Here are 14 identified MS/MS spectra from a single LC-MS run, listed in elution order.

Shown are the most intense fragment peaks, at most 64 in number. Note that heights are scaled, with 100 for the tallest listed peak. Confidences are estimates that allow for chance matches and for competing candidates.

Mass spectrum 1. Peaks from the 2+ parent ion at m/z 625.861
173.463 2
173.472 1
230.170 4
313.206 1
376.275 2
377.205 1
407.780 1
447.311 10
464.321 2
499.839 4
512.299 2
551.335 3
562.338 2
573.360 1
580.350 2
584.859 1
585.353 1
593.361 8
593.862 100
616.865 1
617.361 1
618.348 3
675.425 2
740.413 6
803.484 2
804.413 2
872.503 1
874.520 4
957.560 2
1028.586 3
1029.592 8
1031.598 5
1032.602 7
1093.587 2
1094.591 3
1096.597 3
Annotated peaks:
376.275 → y1 +K(tmt)
447.311 → y2 +A
562.338 → y3 +D
675.425 → y4 +L
803.484 → y5 +Q
874.520 → y6 +A
377.205 → b1 +(tmt)-M(ox)
804.413 → b5
512.299 → b3-CH4SO
740.413 → b5-CH4SO
593.862 → precursor-CH4SO 2+
616.865 → precursor-H2O 2+
230.170 → intact tag
617.361 → precursor-H2O 2+ M+1
First choice: (tmt)-M(ox)AQLDAK(tmt) 0.90
Modified residues: a TMT 6/10/11-plex tag on the N-terminus, oxidation on M1 and a TMT 6/10/11-plex tag on K7; Formula: C48[13C]8H97N11[15N]2O16S; Cleavages seen: 6 of 6; Order taken from the database: none

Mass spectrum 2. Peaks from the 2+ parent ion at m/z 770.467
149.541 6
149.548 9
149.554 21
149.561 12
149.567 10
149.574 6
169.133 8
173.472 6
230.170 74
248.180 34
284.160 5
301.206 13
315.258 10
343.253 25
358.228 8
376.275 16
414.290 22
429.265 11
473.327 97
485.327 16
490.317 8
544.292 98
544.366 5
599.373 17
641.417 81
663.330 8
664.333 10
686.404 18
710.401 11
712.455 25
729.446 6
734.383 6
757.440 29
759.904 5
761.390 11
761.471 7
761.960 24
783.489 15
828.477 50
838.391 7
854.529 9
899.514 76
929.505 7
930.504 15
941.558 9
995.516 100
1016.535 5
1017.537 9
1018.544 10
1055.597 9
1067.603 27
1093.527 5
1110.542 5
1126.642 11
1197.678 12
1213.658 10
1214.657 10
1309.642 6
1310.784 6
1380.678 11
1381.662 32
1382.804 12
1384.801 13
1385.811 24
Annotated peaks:
376.275 → y1 +K(tmt)
473.327 → y2 +P
544.366 → y3 +A
641.417 → y4 +P
712.455 → y5 +A
783.489 → y6 +A
854.529 → y7 +A
941.558 → y8 +S
1055.597 → y9 +N
1126.642 → y10 +A
1197.678 → y11 +A
343.253 → b1 +(tmt)-L
414.290 → b2 +A
485.327 → b3 +A
599.373 → b4 +N
686.404 → b5 +S
757.440 → b6 +A
828.477 → b7 +A
899.514 → b8 +A
1067.603 → b10 +PA
315.258 → a1
729.446 → a6
761.960 → precursor-NH3 2+
230.170 → intact tag
First choice: (tmt)-LAANSAAAPAPK(tmt) 0.99
Modified residues: a TMT 6/10/11-plex tag on the N-terminus and a TMT 6/10/11-plex tag on K12; Formula: C63[13C]8H120N16[15N]2O19; Cleavages seen: 11 of 11; Order taken from the database: none

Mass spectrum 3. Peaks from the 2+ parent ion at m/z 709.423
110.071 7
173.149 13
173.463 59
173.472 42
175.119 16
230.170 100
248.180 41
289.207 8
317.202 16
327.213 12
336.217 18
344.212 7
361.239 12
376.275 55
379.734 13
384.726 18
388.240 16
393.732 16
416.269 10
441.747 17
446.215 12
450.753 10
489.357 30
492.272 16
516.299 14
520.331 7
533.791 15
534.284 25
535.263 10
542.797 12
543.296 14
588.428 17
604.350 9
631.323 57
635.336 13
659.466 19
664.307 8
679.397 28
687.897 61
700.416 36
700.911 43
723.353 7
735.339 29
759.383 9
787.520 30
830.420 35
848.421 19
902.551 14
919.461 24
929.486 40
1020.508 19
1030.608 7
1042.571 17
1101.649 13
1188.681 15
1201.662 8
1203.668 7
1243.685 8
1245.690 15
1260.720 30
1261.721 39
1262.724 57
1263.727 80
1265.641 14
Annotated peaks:
376.275 → y1 +K(tmt)
489.357 → y2 +L
588.428 → y3 +V
659.466 → y4 +A
787.520 → y5 +Q
902.551 → y6 +D
1030.608 → y7 +Q
1101.649 → y8 +A
317.202 → b1 +(tmt)-S
388.240 → b2 +A
516.299 → b3 +Q
631.323 → b4 +D
759.383 → b5 +Q
830.420 → b6 +A
929.486 → b7 +V
1042.571 → b8 +L
289.207 → a1
700.416 → precursor-H2O 2+
700.911 → precursor-NH3 2+
230.170 → intact tag
First choice: (tmt)-SAQDQAVLK(tmt) 0.99
Modified residues: a TMT 6/10/11-plex tag on the N-terminus and a TMT 6/10/11-plex tag on K9; Formula: C56[13C]8H110N14[15N]2O19; Cleavages seen: 8 of 8; Order taken from the database: none

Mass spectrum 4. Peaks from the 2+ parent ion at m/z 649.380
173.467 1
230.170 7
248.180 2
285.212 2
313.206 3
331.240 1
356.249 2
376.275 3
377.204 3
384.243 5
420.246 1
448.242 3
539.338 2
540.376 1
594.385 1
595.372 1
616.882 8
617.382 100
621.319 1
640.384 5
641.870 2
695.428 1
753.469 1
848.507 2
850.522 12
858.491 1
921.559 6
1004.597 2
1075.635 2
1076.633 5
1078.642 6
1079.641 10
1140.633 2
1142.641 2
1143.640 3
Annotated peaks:
376.275 → y1 +K(tmt)
539.338 → y2 +Y
640.384 → y3 +T
753.469 → y4 +I
850.522 → y5 +P
921.559 → y6 +A
377.204 → b1 +(tmt)-M(ox)
448.242 → b2 +A
384.243 → b2-CH4SO
695.428 → b5-CH4SO
858.491 → b6-CH4SO
420.246 → a2
617.382 → precursor-CH4SO 2+
230.170 → intact tag
First choice: (tmt)-M(ox)APITYK(tmt) 0.99
Modified residues: a TMT 6/10/11-plex tag on the N-terminus, oxidation on M1 and a TMT 6/10/11-plex tag on K7; Formula: C54[13C]8H102N10[15N]2O15S; Cleavages seen: 6 of 6; Order taken from the database: none

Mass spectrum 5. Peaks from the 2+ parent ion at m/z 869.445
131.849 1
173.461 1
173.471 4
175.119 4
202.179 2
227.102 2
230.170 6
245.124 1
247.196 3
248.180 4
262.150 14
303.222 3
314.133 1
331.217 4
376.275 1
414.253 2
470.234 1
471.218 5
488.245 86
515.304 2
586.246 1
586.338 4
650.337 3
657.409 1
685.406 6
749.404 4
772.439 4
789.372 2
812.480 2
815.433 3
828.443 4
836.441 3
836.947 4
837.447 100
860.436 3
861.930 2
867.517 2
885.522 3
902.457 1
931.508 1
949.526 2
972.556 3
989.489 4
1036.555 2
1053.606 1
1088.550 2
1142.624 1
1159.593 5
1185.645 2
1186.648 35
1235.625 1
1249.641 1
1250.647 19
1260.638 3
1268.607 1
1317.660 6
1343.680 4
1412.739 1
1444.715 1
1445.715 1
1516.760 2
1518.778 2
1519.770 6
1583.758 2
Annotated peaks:
175.119 → y1 +R
262.150 → y2 +S
488.245 → y4 +PE
789.372 → y7 +SVD
902.457 → y8 +L
989.489 → y9 +S
1088.550 → y10 +V
1159.593 → y11 +A
1260.638 → y12 +T
331.217 → b1 +(tmt)-T
650.337 → b4 +M(ox)TA
749.404 → b5 +V
836.441 → b6 +S
949.526 → b7 +L
1036.555 → b8 +S
1250.647 → b10 +VD
245.124 → y2-NH3
470.234 → y4-H2O
471.218 → y4-NH3
586.246 → y5-NH3
1343.680 → y13-CH4SO
414.253 → b2-CH4SO
515.304 → b3-CH4SO
586.338 → b4-CH4SO
685.406 → b5-CH4SO
772.439 → b6-CH4SO
885.522 → b7-CH4SO
931.508 → b7-H2O
972.556 → b8-CH4SO
1186.648 → b10-CH4SO
1412.739 → b12-CH4SO
303.222 → a1
837.447 → precursor-CH4SO 2+
860.436 → precursor-H2O 2+
227.102 → int. PE
314.133 → int. PES
230.170 → intact tag
First choice: (tmt)-TM(ox)TAVSLSVDPESR 0.99
Modified residues: a TMT 6/10/11-plex tag on the N-terminus and oxidation on M2; Formula: C69[13C]4H125N18[15N]O27S; Cleavages seen: 11 of 13; Order taken from the database: V9-D10, P11-E12

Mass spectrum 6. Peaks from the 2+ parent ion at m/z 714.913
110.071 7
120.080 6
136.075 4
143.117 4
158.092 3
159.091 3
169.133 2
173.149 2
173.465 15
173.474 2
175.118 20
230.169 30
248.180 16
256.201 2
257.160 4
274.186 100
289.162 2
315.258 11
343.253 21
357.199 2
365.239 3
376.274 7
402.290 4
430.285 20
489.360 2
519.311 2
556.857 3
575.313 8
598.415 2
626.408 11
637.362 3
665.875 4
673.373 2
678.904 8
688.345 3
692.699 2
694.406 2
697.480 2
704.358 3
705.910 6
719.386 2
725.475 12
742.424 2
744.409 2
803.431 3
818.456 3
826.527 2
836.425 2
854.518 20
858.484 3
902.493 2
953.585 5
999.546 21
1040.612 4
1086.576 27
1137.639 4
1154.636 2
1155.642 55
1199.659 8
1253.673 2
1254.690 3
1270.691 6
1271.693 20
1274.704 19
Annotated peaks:
175.118 → y1 +R
274.186 → y2 +V
575.313 → y5 +VSD
704.358 → y6 +E
803.431 → y7 +V
902.493 → y8 +V
999.546 → y9 +P
1086.576 → y10 +S
343.253 → b1 +(tmt)-L
430.285 → b2 +S
626.408 → b4 +PV
725.475 → b5 +V
854.518 → b6 +E
953.585 → b7 +V
1040.612 → b8 +S
1155.642 → b9 +D
158.092 → y1-NH3
257.160 → y2-NH3
1137.639 → b9-H2O
315.258 → a1
402.290 → a2
598.415 → a4
697.480 → a5
826.527 → a6
705.910 → precursor-H2O 2+
230.169 → intact tag
First choice: (tmt)-LSPVVEVSDVR 0.99
Modified residues: a TMT 6/10/11-plex tag on the N-terminus; Formula: C60[13C]4H110N15[15N]O20; Cleavages seen: 10 of 10; Order taken from the database: none

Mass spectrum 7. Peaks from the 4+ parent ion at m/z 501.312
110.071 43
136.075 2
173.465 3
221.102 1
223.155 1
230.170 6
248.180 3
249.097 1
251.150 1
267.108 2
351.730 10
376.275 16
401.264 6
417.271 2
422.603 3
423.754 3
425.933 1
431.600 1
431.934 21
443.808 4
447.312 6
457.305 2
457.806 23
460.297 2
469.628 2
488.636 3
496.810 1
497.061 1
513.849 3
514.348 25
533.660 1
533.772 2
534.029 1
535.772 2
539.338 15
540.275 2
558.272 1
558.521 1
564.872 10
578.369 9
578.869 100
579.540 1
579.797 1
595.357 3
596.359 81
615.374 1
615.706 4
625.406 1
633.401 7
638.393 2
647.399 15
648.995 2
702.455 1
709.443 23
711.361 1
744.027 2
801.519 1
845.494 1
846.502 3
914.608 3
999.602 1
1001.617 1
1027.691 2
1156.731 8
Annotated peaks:
376.275 → y1 +K(tmt)
539.338 → y2 +Y
596.359 → y3 +G
709.443 → y4 +L
846.502 → y5 +H
423.754 → y5 2+
702.455 → b2 +(tmt)-K(tmt)D
351.730 → b2 2+
801.519 → b3 +V
401.264 → b3 2+
914.608 → b4 +L
457.806 → b4 2+
1027.691 → b5 +I
514.348 → b5 2+
1156.731 → b6 +E
578.869 → b6 2+
647.399 → b7 2+ +H
431.934 → b7 3+
469.628 → b8 3+ +L
488.636 → b9 3+ +G
638.393 → b7-H2O 2+
496.810 → precursor-H2O 4+
497.061 → precursor-NH3 4+
1001.617 → precursor 2+
223.155 → int. HL-CO
249.097 → int. EH-H2O
251.150 → int. HL
267.108 → int. EH
110.071 → H immonium
136.075 → Y immonium
230.170 → intact tag
First choice: (tmt)-K(tmt)DVLIEHLGYK(tmt) 0.99
Modified residues: a TMT 6/10/11-plex tag on the N-terminus, a TMT 6/10/11-plex tag on K1 and a TMT 6/10/11-plex tag on K11; Formula: C85[13C]12H159N18[15N]3O23; Cleavages seen: 9 of 10; Order taken from the database: K1-D2

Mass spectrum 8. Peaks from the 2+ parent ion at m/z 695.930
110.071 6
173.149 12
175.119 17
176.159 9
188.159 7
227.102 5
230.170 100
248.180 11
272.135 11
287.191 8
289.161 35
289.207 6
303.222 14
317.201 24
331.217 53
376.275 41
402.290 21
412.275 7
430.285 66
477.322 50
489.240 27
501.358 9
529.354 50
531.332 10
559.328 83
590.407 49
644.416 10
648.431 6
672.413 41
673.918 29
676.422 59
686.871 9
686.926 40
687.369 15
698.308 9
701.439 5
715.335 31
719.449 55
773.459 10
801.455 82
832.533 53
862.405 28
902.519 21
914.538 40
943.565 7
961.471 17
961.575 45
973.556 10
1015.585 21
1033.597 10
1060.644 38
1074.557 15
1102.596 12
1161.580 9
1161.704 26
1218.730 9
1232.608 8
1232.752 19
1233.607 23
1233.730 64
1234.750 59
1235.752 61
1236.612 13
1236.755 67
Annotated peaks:
376.275 → y1 +K(tmt)
477.322 → y2 +T
590.407 → y3 +I
719.449 → y4 +E
832.533 → y5 +I
961.575 → y6 +E
1060.644 → y7 +V
331.217 → b1 +(tmt)-T
430.285 → b2 +V
559.328 → b3 +E
672.413 → b4 +I
801.455 → b5 +E
914.538 → b6 +I
1015.585 → b7 +T
701.439 → y4-H2O
943.565 → y6-H2O
412.275 → b2-H2O
303.222 → a1
402.290 → a2
531.332 → a3
644.416 → a4
773.459 → a5
686.926 → precursor-H2O 2+
230.170 → intact tag
First choice: (tmt)-TVEIEITK(tmt) 0.99
Modified residues: a TMT 6/10/11-plex tag on the N-terminus and a TMT 6/10/11-plex tag on K8; Formula: C57[13C]8H113N11[15N]2O19; Cleavages seen: 7 of 7; Order taken from the database: none
Likely co-fragmented peptide: (tmt)-SLVFPEAENR (2+), giving y1 175.119, y2 289.161, y4 489.240, b3 529.354, b4 676.422, y6 715.335, y7 862.405, b6 902.519, y8 961.471, b7 973.556, y9 1074.557, b8 1102.596

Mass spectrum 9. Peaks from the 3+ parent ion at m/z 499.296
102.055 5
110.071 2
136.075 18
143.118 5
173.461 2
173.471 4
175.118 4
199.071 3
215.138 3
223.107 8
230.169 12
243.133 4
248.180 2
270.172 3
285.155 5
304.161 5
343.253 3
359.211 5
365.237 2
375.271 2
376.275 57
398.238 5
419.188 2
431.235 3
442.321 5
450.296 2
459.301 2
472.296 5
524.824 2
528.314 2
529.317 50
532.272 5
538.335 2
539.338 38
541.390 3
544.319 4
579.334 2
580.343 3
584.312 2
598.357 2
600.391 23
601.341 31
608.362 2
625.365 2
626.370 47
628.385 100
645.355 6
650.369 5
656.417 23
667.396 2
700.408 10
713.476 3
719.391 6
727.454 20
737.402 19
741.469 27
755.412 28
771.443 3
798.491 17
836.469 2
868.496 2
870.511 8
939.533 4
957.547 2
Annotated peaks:
376.275 → y1 +K(tmt)
539.338 → y2 +Y
270.172 → y2 2+
626.370 → y3 +S
755.412 → y4 +E
868.496 → y5 +I
359.211 → b1 +(tmt)-E
472.296 → b2 +L
529.317 → b3 +G
628.385 → b4 +V
741.469 → b5 +I
870.511 → b6 +E
957.547 → b7 +S
608.362 → y3-H2O
737.402 → y4-H2O
939.533 → b7-H2O
600.391 → a4
713.476 → a5
215.138 → int. IE-CO
243.133 → int. IE
102.055 → E immonium
136.075 → Y immonium
230.169 → intact tag
First choice: (tmt)-ELGVIESYK(tmt) 0.99
Modified residues: a TMT 6/10/11-plex tag on the N-terminus and a TMT 6/10/11-plex tag on K9; Formula: C63[13C]8H116N12[15N]2O20; Cleavages seen: 8 of 8; Order taken from the database: none

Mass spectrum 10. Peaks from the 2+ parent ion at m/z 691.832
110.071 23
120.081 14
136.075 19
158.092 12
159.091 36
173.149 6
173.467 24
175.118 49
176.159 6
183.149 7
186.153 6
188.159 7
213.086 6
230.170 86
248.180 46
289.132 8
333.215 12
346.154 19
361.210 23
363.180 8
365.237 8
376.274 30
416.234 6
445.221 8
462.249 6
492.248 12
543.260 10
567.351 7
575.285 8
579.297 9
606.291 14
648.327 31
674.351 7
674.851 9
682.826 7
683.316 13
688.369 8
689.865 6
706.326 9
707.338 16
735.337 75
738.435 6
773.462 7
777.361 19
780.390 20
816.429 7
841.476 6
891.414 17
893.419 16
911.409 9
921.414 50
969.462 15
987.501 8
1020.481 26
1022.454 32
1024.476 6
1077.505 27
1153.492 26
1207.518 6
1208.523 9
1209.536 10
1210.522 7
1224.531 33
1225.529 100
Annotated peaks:
175.118 → y1 +R
363.180 → y3 +GM
462.249 → y4 +V
648.327 → y5 +W
777.361 → y6 +E
891.414 → y7 +N
1022.454 → y8 +M
361.210 → b1 +(tmt)-M
492.248 → b2 +M
606.291 → b3 +N
735.337 → b4 +E
921.414 → b5 +W
1020.481 → b6 +V
1077.505 → b7 +G
158.092 → y1-NH3
289.132 → y2-NH3
346.154 → y3-NH3
445.221 → y4-NH3
333.215 → a1
707.338 → a4
893.419 → a5
682.826 → precursor-H2O 2+
683.316 → precursor-NH3 2+
159.091 → W immonium
230.170 → intact tag
First choice: (tmt)-MMNEWVGMR 0.99
Modified residues: a TMT 6/10/11-plex tag on the N-terminus; Formula: C56[13C]4H96N15[15N]O15S3; Cleavages seen: 8 of 8; Order taken from the database: none

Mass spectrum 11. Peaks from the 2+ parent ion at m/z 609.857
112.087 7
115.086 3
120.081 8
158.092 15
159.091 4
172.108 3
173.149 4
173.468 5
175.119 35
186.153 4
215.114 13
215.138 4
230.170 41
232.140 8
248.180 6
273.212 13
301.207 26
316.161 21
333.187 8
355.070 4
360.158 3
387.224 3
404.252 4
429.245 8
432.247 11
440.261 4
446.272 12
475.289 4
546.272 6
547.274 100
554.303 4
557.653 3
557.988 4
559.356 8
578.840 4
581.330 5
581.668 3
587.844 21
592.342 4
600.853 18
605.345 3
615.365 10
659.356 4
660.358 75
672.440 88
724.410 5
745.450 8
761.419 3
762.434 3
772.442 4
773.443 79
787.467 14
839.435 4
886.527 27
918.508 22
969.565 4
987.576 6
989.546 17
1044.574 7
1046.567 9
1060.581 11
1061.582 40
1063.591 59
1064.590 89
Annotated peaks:
175.119 → y1 +R
232.140 → y2 +G
333.187 → y3 +T
446.272 → y4 +L
559.356 → y5 +I
672.440 → y6 +L
787.467 → y7 +D
918.508 → y8 +M
301.207 → b1 +(tmt)-A
432.247 → b2 +M
547.274 → b3 +D
660.358 → b4 +L
773.443 → b5 +I
886.527 → b6 +L
987.576 → b7 +T
158.092 → y1-NH3
215.114 → y2-NH3
316.161 → y3-NH3
429.245 → y4-NH3
969.565 → b7-H2O
273.212 → a1
404.252 → a2
745.450 → a5
600.853 → precursor-H2O 2+
215.138 → int. LT
360.158 → int. MDL
112.087 → R-NH3 immonium
230.170 → intact tag
First choice: (tmt)-AMDLILTGR 0.99
Modified residues: a TMT 6/10/11-plex tag on the N-terminus; Formula: C50[13C]4H96N13[15N]O15S; Cleavages seen: 8 of 8; Order taken from the database: none

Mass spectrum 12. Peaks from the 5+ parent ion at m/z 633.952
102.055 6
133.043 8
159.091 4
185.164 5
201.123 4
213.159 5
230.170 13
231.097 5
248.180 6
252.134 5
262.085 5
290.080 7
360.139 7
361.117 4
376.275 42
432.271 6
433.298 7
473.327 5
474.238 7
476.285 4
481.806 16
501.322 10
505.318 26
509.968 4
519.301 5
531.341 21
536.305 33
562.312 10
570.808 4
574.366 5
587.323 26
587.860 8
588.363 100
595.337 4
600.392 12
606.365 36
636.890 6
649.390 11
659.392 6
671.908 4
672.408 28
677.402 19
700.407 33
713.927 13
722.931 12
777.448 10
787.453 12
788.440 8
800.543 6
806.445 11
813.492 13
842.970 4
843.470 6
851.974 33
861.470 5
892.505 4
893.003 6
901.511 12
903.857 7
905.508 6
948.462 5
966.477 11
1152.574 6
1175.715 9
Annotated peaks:
376.275 → y1 +K(tmt)
505.318 → y2 +E
606.365 → y3 +T
677.402 → y4 +A
806.445 → y5 +E
966.477 → y6 +C(cam)
1152.574 → y8 +SV
432.271 → b3 2+ +(tmt)-K(tmt)FE
481.806 → b4 2+ +V
531.341 → b5 2+ +V
1175.715 → b6 +N
588.363 → b6 2+
636.890 → b7 2+ +P
672.408 → b8 2+ +A
722.931 → b9 2+ +T
787.453 → b10 2+ +E
851.974 → b11 2+ +E
901.511 → b12 2+ +V
659.392 → y4-H2O
788.440 → y5-H2O
948.462 → y6-H2O
713.927 → b9-H2O 2+
842.970 → b11-H2O 2+
892.505 → b12-H2O 2+
893.003 → b12-NH3 2+
185.164 → int. VI-CO
213.159 → int. VI
231.097 → int. TE
262.085 → int. C(cam)E-CO
290.080 → int. C(cam)E
360.139 → int. TEE
361.117 → int. C(cam)EA
102.055 → E immonium
133.043 → C(cam) immonium
230.170 → intact tag
843.470 → b11-H2O 2+ M+1
First choice: (tmt)-K(tmt)FEVVNPATEEVIVSVC(cam)EATEK(tmt) 0.99
Modified residues: a TMT 6/10/11-plex tag on the N-terminus, a TMT 6/10/11-plex tag on K1, carbamidomethylation on C17 and a TMT 6/10/11-plex tag on K22; Formula: C132[13C]12H236N29[15N]3O44S; Cleavages seen: 17 of 21; Order taken from the database: K1-E3, I13-V14, S15-V16

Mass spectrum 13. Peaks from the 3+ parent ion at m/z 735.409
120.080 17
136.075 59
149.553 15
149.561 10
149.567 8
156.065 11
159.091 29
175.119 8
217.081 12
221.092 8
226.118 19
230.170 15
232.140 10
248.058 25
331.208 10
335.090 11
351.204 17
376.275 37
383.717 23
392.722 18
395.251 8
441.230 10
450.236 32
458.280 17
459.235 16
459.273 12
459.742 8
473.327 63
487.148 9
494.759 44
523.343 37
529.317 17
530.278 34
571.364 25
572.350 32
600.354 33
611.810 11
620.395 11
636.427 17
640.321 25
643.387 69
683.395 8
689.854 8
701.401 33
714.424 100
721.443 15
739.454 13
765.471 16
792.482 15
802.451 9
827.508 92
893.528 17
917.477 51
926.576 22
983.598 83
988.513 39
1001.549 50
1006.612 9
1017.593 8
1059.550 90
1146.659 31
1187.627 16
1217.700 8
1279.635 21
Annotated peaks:
376.275 → y1 +K(tmt)
473.327 → y2 +P
620.395 → y3 +F
721.443 → y4 +T
792.482 → y5 +A
1017.593 → y7 +PQ
458.280 → b2 +(tmt)-ID
571.364 → b3 +I
739.454 → b5 +PA
1001.549 → b7 +FD
1187.627 → b8 +W
120.080 → F immonium
159.091 → W immonium
230.170 → intact tag
First choice: (tmt)-IDIPAFDWPQATFPK(tmt) 0.99
Modified residues: a TMT 6/10/11-plex tag on the N-terminus and a TMT 6/10/11-plex tag on K15; Formula: C101[13C]8H160N20[15N]2O26; Cleavages seen: 10 of 14; Order taken from the database: I1-D2, P4-A5, F6-D7, P9-Q10

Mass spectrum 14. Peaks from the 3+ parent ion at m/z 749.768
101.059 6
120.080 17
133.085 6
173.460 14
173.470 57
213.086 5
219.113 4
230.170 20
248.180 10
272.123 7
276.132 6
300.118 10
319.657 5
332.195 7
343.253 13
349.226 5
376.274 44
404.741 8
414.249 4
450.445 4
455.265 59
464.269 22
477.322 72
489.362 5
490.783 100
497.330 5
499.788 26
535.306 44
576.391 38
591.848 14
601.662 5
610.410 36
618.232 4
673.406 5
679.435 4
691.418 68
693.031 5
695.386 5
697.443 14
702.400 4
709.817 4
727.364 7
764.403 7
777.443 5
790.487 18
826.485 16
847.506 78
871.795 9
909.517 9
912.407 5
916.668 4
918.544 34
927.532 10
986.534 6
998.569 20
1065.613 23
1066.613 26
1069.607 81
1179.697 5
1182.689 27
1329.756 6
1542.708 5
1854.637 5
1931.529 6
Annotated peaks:
376.274 → y1 +K(tmt)
477.322 → y2 +T
576.391 → y3 +V
691.418 → y4 +D
790.487 → y5 +V
847.506 → y6 +G
918.544 → y7 +A
1065.613 → y8 +F
343.253 → b1 +(tmt)-L
497.330 → b3 +PG
610.410 → b4 +I
697.443 → b5 +S
826.485 → b6 +E
927.532 → b7 +T
998.569 → b8 +A
1069.607 → b9 +A
1182.689 → b10 +I
1329.756 → b11 +F
673.406 → y4-H2O
702.400 → y12-H2O 2+
679.435 → b5-H2O
909.517 → b7-H2O
219.113 → int. FA
272.123 → int. GVD
276.132 → int. FAG
332.195 → int. AIF
120.080 → F immonium
230.170 → intact tag
1066.613 → y8 M+1
First choice: (tmt)-LPGISETAAIFAGVDVTK(tmt) 0.99
Modified residues: a TMT 6/10/11-plex tag on the N-terminus and a TMT 6/10/11-plex tag on K18; Formula: C97[13C]8H173N21[15N]2O30; Cleavages seen: 16 of 17; Order taken from the database: P2-G3

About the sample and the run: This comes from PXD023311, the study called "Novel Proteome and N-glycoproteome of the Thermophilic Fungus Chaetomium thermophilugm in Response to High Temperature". Taxonomy: Thermochaetoides thermophila. For digestion, trypsin was used. Data were collected with HCD fragmentation on Q Exactive Plus.